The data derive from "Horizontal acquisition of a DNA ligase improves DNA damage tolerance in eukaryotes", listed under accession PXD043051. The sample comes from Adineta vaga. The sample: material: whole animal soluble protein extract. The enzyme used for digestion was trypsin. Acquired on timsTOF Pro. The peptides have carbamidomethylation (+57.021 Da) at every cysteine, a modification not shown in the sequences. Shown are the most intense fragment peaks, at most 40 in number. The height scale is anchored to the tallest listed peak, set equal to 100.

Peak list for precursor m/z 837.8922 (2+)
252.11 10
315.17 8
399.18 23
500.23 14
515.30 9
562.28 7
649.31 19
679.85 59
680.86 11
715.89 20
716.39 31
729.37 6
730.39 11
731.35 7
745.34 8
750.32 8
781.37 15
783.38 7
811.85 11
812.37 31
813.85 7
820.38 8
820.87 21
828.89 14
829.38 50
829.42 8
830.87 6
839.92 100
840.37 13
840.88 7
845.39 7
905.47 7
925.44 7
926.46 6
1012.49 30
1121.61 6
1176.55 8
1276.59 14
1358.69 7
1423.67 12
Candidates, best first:
1. NHFTYSLYSNICR, probability 99%
PTMs: only the fixed ones
Matched intensity: 39%
Observed mass: 1673.770 Da
Residues whose order the peaks leave open: N1-H2, N10-R13
Assignments:
m/z 562.28: y4
m/z 649.31: y5
m/z 812.37: y6
m/z 925.44: y7
m/z 1012.49: y8
m/z 1276.59: y10
m/z 1423.67: y11
m/z 252.11: b2
m/z 399.18: b3
m/z 500.23: b4
m/z 750.32: b6
m/z 845.39: b7-H2O
m/z 828.89: precursor-H2O^2+
m/z 829.38: precursor-NH3^2+
m/z 315.17: SNI internal